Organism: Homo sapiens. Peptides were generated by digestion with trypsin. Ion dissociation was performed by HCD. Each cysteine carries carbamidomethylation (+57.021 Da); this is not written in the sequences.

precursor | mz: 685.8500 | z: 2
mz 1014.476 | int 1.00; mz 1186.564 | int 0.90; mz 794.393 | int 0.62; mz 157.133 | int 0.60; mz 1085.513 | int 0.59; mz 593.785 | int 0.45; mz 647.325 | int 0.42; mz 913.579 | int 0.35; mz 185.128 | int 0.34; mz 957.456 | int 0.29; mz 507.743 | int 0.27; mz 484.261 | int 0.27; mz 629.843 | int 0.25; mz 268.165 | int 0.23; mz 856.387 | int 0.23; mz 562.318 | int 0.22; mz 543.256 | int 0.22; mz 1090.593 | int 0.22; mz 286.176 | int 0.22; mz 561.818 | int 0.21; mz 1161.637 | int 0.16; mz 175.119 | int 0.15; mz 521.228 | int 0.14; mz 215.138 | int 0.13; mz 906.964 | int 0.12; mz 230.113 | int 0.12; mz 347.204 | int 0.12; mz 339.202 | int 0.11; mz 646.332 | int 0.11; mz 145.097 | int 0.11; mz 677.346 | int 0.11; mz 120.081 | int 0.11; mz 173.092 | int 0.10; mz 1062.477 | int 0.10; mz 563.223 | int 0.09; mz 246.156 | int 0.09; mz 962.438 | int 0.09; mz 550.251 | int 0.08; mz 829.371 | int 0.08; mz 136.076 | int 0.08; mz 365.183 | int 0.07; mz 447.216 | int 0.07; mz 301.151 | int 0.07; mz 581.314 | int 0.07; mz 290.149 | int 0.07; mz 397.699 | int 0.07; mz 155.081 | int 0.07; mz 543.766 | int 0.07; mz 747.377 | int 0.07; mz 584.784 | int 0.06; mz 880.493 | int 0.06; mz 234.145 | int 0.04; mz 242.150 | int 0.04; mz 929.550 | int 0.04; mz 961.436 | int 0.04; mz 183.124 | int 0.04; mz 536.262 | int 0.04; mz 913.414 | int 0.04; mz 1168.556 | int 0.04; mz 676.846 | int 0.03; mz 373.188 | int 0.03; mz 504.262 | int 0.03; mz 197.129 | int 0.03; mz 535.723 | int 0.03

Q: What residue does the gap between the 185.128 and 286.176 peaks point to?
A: The difference is 101.048, which corresponds to threonine (T), residue mass 101.048.

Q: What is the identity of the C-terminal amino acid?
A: Arginine, written R.

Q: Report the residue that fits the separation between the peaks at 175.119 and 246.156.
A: Taking the difference yields 71.037, in agreement with alanine (A), residue mass 71.037.

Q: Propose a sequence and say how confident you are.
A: AITAGYFYHTAR (very strong)

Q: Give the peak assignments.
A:
y1	175.119
y2	246.156
y3	347.204
y4	484.261
y5	647.325
y6	794.393
y6++	397.699
y7	957.456
y8	1014.476
y8++	507.743
y9	1085.513
y9++	543.256
y10	1186.564
y10++	593.785
b2	185.128
b3	286.176
y10-H2O	1168.556
y10-H2O++	584.784
b3-H2O	268.165
b4-H2O	339.202
a2	157.133
precursor-H2O++	676.846
TA-CO internal	145.097
TA-H2O internal	155.081
TA internal	173.092
IT-H2O internal	197.129
IT internal	215.138
TAG internal	230.113
imm F	120.081
imm Y	136.076

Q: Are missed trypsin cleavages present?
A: No.

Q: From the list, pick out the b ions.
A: b2 and b3.